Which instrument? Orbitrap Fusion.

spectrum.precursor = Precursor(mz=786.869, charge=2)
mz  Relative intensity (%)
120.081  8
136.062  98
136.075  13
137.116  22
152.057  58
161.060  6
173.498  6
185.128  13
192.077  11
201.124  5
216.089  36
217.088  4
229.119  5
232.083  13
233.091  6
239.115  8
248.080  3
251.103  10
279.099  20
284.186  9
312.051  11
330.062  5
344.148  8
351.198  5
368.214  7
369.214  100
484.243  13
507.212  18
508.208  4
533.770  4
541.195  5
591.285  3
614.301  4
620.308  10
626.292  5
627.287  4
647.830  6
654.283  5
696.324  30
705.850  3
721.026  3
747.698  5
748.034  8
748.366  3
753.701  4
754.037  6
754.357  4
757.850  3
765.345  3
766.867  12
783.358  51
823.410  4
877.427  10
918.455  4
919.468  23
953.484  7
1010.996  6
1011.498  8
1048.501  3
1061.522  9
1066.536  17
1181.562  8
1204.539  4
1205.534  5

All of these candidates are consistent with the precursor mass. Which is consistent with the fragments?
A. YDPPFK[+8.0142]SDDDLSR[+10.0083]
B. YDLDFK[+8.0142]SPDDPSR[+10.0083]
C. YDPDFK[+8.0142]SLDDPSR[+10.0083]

YDLDFK[+8.0142]SPDDPSR[+10.0083], choice B.

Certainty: 99%
Peak labels: immonium F (120.081); immonium Y (136.075); y1 (185.128); internal DL-CO (201.124); internal DL (229.119); a2 (251.103); b2 (279.099); internal FK[+8.0142] (284.186); internal DLD (344.148); y3-H2O (351.198); y3 (369.214); y4 (484.243); b4 (507.212); b4 isotope (508.208); y9++ (533.770); y10++ (591.285); a5 (626.292); a5 isotope (627.287); y11++ (647.830); b5 (654.283); y6 (696.324); y7-H2O (765.345); y7 (783.358); b7 (877.427); y8 (919.468); y9 (1066.536); y10 (1181.562); b10 (1204.539); b10 isotope (1205.534)